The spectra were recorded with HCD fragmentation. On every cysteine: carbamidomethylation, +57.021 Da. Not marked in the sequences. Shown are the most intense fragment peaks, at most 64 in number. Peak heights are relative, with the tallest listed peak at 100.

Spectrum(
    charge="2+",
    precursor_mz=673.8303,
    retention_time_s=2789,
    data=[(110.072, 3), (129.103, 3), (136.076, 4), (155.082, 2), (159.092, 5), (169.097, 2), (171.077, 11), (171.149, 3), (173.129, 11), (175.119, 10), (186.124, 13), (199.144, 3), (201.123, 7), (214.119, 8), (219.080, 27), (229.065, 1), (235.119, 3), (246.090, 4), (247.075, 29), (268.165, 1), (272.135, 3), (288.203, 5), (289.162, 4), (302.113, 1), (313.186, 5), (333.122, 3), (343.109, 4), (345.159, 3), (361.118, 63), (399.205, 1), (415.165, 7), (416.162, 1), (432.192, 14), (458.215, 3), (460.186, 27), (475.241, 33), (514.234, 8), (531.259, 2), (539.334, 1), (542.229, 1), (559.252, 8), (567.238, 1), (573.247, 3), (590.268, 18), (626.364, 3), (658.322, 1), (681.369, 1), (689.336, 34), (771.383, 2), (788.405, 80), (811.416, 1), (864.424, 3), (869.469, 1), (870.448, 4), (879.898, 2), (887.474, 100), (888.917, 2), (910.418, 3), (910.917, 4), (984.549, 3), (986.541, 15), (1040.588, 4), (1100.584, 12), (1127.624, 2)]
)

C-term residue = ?
That is arginine (R).

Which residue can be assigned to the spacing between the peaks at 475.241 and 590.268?
Spacing 115.027 -> aspartate (D), residue mass 115.027.

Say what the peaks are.
mz,ion
175.119,y1
289.162,y2
475.241,y3
590.268,y4
689.336,y5
788.405,y6
887.474,y7
986.541,y8
1100.584,y9
247.075,b2
361.118,b3
460.186,b4
559.252,b5
658.322,b6
272.135,y2-NH3
458.215,y3-NH3
573.247,y4-NH3
771.383,y6-NH3
869.469,y7-H2O
870.448,y7-NH3
229.065,b2-H2O
343.109,b3-H2O
542.229,b5-NH3
219.080,a2
333.122,a3
432.192,a4
531.259,a5
171.149,int VV-CO
186.124,int NV-CO
199.144,int VV
214.119,int NV
246.090,int MN
302.113,int DW
313.186,int NVV
345.159,int MNV
159.092,imm W

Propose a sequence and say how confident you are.
  DMNVVVVDWNR, 0.99

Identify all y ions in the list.
y1, y2, y3, y4, y5, y6, y7, y8 and y9.

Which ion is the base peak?
The peak at m/z 887.474 is assigned to y7, which represents the last 7 residues (VVVDWNR), charge 1+.

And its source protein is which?
Lipase member H (LIPH, Q8WWY8), residues 100 to 110.

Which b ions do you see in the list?
b2, b3, b4, b5 and b6.